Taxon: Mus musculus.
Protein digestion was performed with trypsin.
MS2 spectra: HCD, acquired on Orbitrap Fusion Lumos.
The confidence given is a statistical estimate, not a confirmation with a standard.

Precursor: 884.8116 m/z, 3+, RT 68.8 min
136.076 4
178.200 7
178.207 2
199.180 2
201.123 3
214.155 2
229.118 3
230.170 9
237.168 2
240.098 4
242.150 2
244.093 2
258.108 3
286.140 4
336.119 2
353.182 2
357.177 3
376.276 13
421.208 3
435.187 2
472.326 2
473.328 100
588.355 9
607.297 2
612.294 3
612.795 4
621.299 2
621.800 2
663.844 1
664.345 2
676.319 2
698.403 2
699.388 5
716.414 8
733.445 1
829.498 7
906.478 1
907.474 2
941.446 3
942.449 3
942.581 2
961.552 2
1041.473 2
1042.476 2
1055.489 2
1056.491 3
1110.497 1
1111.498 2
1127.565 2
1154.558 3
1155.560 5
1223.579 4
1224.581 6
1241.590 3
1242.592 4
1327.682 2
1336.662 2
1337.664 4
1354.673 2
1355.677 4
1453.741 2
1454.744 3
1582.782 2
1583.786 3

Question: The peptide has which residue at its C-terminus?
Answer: Residue: lysine (K).

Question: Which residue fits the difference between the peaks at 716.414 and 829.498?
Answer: Between the peaks lies a gap of 113.084, matching leucine or isoleucine (L/I), for which the residue mass is 113.084.

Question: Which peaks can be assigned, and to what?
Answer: 136.076 is imm(Y), 201.123 is SL internal, 214.155 is QL-CO internal, 229.118 is VE internal, 230.170 is whole tag, 237.168 is y2^2+, 240.098 is EQ-H2O internal, 242.150 is QL internal, 244.093 is QD internal, 258.108 is EQ internal, 286.140 is b3, 336.119 is GDY internal, 357.177 is VEQ internal, 376.276 is y1, 435.187 is GDYV internal, 473.328 is y2, 588.355 is y3, 612.294 is b12-H2O^2+, 612.795 is b12-H2O^2+ iso1, 621.299 is b12^2+, 621.800 is b12^2+ iso1, 698.403 is y4-H2O, 699.388 is y4-NH3, 716.414 is y4, 829.498 is y5, 941.446 is b8, 942.449 is b8 iso1, 942.581 is y6, 1055.489 is b10, 1056.491 is b10 iso1, 1154.558 is b11, 1223.579 is b12-H2O, 1224.581 is b12-H2O iso1, 1241.590 is b12, 1242.592 is b12 iso1, 1336.662 is b13-H2O, 1354.673 is b13, 1453.741 is b14, 1582.782 is b15, 1583.786 is b15 iso1

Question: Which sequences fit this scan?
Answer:
#1 IGDYVQQHGGVSLVEQLLQDPK[+229.1629] | 99%

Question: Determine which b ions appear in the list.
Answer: b3, b8, b10, b11, b12, b13, b14 and b15.

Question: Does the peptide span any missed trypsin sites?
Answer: Zero.